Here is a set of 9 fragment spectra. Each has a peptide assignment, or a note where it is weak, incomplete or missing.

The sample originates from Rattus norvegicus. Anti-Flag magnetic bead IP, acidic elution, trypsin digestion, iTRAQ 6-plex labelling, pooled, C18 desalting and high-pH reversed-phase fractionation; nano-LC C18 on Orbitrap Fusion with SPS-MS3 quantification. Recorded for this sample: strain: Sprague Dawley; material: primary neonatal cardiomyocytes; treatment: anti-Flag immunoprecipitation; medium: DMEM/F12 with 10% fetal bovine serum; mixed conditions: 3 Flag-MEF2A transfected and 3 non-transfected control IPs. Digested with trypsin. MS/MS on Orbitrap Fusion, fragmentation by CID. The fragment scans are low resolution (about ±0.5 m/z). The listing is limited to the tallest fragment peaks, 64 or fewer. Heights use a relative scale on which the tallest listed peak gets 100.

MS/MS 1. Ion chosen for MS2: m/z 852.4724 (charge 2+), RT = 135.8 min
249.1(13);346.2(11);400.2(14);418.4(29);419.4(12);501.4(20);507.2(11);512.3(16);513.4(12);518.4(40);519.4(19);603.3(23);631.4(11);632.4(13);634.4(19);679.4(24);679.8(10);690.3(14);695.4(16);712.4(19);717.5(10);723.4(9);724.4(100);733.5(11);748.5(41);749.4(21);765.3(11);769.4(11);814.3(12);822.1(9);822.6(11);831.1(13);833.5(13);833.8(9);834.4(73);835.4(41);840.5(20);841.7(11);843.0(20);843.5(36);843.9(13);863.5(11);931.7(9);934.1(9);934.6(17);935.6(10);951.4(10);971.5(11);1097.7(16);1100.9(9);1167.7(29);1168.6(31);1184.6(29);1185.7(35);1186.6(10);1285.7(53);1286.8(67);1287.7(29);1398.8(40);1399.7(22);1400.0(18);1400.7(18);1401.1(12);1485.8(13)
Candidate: [+304.2054]-LTSYAMTIPFVR picked at isotope +1 99%
PTMs: an iTRAQ 8-plex tag on the N-terminus; Intensity explained: 27%
Fragment matches: 1285.7 y11, 518.4 y4, 1185.7 b8, 418.4 b1, 1184.6 y10, 843.0 prec-H2O²⁺, 501.4 b2-H2O or y4-NH3, 840.5 b5, 519.4 b2, 934.6 y8, 1097.7 y9, 841.7 b5 isotope, 769.4 b4, 971.5 b6, 631.4 y5, 863.5 y7, 1186.6 b8 isotope, 935.6 y8 isotope

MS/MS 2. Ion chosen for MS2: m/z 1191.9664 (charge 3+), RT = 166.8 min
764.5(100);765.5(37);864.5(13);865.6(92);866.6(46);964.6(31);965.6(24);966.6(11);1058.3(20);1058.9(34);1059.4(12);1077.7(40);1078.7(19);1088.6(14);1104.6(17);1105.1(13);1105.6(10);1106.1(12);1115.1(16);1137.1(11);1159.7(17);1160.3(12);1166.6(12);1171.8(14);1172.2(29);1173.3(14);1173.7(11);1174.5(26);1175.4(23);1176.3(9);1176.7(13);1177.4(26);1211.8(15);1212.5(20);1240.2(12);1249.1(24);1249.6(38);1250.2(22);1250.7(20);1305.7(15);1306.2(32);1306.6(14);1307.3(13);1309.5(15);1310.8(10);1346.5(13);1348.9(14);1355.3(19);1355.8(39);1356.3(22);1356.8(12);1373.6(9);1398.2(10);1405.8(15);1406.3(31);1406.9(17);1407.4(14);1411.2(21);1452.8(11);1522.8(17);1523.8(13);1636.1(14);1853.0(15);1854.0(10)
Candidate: [+304.2054]-ILGQEGDASYLASEISTWDGVIVTPSEK[+304.2054] 90%
PTMs: an iTRAQ 8-plex tag on the N-terminus and an iTRAQ 8-plex tag on K28; Precursor error: +1.7 ppm; Intensity explained: 44%
Fragment matches: 764.5 y4, 865.6 y5, 866.6 y5 isotope, 1077.7 y7, 765.5 y4 isotope, 964.6 y6, 1249.1 b21²⁺, 965.6 y6 isotope, 1078.7 y7 isotope, 1355.3 b23²⁺, 1522.8 b12, 1104.6 b18-H2O²⁺, 1405.8 b24²⁺, 1305.7 b22²⁺, 1636.1 y12, 1088.6 b8, 1348.9 y10, 1176.7 y8, 1346.5 b23-H2O²⁺, 1523.8 b12 isotope, 1240.2 b21-H2O²⁺

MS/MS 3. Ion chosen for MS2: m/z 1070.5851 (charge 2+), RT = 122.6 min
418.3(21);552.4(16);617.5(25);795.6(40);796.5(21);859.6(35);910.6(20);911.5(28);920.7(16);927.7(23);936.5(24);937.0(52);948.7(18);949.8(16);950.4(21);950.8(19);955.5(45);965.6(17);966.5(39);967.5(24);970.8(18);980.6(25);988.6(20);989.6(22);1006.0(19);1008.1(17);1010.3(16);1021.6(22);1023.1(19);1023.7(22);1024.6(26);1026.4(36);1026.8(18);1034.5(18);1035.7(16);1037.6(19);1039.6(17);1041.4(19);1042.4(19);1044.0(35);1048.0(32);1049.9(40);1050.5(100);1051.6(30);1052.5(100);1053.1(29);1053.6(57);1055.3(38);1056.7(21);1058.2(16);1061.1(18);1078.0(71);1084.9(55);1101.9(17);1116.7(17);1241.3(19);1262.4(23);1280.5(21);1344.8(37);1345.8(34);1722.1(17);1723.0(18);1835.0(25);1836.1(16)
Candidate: [+304.2054]-IAQLEEQLDNETK[+304.2054] picked at isotope +1 80%
Fragment matches: 795.6 y4, 1344.8 b9, 859.6 b5, 1345.8 b9 isotope, 617.5 b3, 1023.7 y6, 796.5 y4 isotope, 1280.5 y8, 418.3 b1, 910.6 y5, 988.6 b6, 1723.0 y12 isotope, 1061.1 prec-H2O²⁺, 1116.7 b7, 1722.1 y12, 552.4 y2

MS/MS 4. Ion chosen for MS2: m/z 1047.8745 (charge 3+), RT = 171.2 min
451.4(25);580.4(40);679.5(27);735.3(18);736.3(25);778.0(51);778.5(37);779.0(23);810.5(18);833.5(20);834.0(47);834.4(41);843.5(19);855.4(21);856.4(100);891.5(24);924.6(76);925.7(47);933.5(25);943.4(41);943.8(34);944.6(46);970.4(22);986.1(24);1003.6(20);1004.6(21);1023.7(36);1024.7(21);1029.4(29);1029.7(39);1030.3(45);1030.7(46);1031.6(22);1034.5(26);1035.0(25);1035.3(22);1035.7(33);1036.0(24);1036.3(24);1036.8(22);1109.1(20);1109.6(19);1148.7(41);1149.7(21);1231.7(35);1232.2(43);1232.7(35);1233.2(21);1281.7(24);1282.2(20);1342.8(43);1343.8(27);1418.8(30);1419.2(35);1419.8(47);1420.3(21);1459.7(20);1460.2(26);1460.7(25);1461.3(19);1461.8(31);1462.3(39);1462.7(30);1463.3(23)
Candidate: [+304.2054]-ILQSSSEVGYDAMLGDFVNMVEK[+304.2054] picked at isotope +1 85%
PTMs: an iTRAQ 8-plex tag on the N-terminus and an iTRAQ 8-plex tag on K23; Intensity explained: 30%
Fragment matches: 924.6 y5, 778.0 b12²⁺, 925.7 y5 isotope, 1342.8 y9, 1148.7 b8, 580.4 y2, 1023.7 y6, 1231.7 b20²⁺, 679.5 y3, 1343.8 y9 isotope, 451.4 y1, 986.1 b16²⁺, 1149.7 b8 isotope, 1024.7 y6 isotope, 1109.1 b18²⁺, 833.5 b5, 843.5 b13²⁺, 810.5 y4

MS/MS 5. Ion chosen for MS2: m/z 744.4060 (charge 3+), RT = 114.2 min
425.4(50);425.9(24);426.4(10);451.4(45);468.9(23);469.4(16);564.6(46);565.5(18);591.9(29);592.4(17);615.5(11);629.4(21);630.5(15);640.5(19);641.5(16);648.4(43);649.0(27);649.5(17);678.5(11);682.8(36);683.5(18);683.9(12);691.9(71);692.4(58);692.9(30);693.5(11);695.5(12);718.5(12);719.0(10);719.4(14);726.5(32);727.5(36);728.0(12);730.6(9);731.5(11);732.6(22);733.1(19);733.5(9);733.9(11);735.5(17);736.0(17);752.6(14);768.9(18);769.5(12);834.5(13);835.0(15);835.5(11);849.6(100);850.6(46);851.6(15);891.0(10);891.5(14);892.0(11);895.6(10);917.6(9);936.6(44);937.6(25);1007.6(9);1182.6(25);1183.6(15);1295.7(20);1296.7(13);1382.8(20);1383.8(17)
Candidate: [+304.2054]-VTN[+0.9840]GAFTGEISPGMIK[+304.2054] 90%
PTMs: an iTRAQ 8-plex tag on the N-terminus, deamidation on N3 and an iTRAQ 8-plex tag on K16; Precursor error: -7.5 ppm; Intensity explained: 53%
Fragment matches: 849.6 y5, 691.9 b11²⁺, 425.4 y5²⁺, 564.6 y2, 850.6 y5 isotope, 451.4 y1, 936.6 y6, 648.4 b10²⁺, 591.9 b9²⁺, 1182.6 b9, 937.6 y6 isotope, 468.9 y6²⁺, 1295.7 b10, 1382.8 b11, 565.5 y2 isotope, 768.9 b13²⁺, 1383.8 b11 isotope, 1183.6 b9 isotope, 752.6 y4, 1296.7 b10 isotope, 834.5 b14²⁺, 695.5 y3, 678.5 y3-NH3, 731.5 b5-NH3 or b12-H2O²⁺, 895.6 b6, 891.0 b15²⁺, 730.6 b5-H2O

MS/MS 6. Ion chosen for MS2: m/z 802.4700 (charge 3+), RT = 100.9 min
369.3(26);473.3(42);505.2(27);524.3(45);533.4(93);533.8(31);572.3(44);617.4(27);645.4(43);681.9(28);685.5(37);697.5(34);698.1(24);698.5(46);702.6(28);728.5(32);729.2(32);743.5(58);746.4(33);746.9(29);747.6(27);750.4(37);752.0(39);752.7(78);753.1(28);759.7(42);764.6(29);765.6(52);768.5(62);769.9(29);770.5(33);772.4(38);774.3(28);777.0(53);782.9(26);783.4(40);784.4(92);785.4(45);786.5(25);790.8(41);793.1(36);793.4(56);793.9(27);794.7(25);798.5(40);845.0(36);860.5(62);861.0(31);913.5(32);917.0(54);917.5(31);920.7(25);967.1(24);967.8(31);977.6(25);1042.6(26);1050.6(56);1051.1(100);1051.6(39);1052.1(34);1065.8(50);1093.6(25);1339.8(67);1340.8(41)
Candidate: [+304.2054]-K[+304.2054]LSQPAEEDLIVGLQR picked at isotope +1 99%
PTMs: an iTRAQ 8-plex tag on the N-terminus and an iTRAQ 8-plex tag on K1; Intensity explained: 28%
Fragment matches: 533.4 b4²⁺, 1339.8 y12, 860.5 b10²⁺, 917.0 b11²⁺, 1065.8 b4, 572.3 y5, 473.3 y4, 1340.8 y12 isotope, 798.5 y7, 685.5 y6, 746.4 b8²⁺, 913.5 y8, 681.9 b7²⁺, 617.4 b6²⁺, 369.3 b1²⁺, 1042.6 y9, 920.7 b3-NH3

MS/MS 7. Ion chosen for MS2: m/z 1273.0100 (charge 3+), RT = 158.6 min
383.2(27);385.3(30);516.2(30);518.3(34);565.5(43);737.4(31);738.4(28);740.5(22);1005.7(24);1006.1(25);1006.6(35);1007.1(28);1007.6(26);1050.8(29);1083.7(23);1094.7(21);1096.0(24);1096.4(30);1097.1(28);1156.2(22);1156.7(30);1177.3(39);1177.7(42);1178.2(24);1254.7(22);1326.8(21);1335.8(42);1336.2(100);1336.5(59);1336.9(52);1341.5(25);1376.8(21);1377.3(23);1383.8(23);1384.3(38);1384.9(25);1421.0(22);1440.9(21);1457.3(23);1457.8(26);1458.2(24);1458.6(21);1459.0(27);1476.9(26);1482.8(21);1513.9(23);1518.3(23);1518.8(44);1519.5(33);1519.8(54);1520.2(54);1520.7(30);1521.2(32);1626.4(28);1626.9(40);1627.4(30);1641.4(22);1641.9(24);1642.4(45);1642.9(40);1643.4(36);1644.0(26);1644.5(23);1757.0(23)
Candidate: [+304.2054]-NYSPYYN[+0.9840]TIDDLK[+304.2054]DQIVDLTVGN[+0.9840]NK[+304.2054] 15%; alternatively [+304.2054]-N[+0.9840]YSPYYNTIDDLK[+304.2054]DQIVDLTVGN[+0.9840]NK[+304.2054] 15%; alternatively [+304.2054]-NYSPYYNTIDDLK[+304.2054]DQIVDLTVGN[+0.9840]NK[+304.2054] picked at isotope +1 10%
Fragment matches, taking the likeliest candidate: 1518.8 b10-H2O, 565.5 y2, 1626.9 b23²⁺, 1384.3 b18²⁺, 737.4 y4, 1156.7 b14²⁺, 1050.8 y7, 1083.7 y14²⁺, 1326.8 b17²⁺, 1440.9 b19²⁺

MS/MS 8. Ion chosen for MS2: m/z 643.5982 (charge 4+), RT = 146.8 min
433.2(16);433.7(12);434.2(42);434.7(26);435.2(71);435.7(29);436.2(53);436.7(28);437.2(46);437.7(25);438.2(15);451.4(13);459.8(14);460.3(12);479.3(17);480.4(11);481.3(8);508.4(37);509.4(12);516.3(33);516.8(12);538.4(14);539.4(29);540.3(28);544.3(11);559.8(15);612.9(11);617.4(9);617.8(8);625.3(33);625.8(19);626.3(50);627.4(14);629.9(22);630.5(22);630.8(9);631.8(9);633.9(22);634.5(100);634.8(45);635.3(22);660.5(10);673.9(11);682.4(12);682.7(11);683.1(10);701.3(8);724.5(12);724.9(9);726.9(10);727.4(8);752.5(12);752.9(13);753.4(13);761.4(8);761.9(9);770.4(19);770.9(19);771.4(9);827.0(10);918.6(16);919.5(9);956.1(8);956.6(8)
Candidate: [+304.2054]-NLQEEISDLTEQLGSTGK[+304.2054] picked at isotope +1 85%
PTMs: an iTRAQ 8-plex tag on the N-terminus and an iTRAQ 8-plex tag on K18; Intensity explained: 15%
Fragment matches: 508.4 y2, 770.4 y12²⁺, 918.6 b5, 451.4 y1, 753.4 y5, 509.4 y2 isotope, 724.5 b10²⁺, 673.9 b9²⁺, 612.9 y9²⁺, 726.9 y11²⁺, 827.0 y13²⁺, 660.5 b3, 919.5 b5 isotope, 956.1 y15²⁺

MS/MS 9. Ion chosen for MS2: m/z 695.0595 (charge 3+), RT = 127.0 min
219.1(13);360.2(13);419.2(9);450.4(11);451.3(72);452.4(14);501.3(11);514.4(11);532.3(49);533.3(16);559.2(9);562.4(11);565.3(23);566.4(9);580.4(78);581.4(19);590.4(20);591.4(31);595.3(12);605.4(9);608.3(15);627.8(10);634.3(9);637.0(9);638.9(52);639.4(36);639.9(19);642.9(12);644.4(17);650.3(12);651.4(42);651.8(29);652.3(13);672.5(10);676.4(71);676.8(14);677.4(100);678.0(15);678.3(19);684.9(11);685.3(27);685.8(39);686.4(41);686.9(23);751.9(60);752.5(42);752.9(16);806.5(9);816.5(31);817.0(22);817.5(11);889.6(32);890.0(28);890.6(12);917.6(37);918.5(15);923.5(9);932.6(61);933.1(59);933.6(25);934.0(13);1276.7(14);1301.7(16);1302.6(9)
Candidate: [+304.2054]-NLANTVTEEILEK[+304.2054] picked at isotope +1 70%; alternatively [+304.2054]-NLAN[+0.9840]TVTEEILEK[+304.2054] 10%; alternatively [+304.2054]-N[+0.9840]LANTVTEEILEK[+304.2054] 5%
Fragment matches, taking the likeliest candidate: 580.4 y2, 451.3 y1, 751.9 b11²⁺, 638.9 b9²⁺, 532.3 b2, 686.4 b10-H2O²⁺, 917.6 b6, 816.5 b12²⁺, 565.3 b8-H2O²⁺, 581.4 y2 isotope, 533.3 b2 isotope, 918.5 b6 isotope, 1276.7 b9, 452.4 y1 isotope, 514.4 b2-H2O, 450.4 b6-H2O²⁺, 562.4 y2-H2O, 806.5 y4, 419.2 b1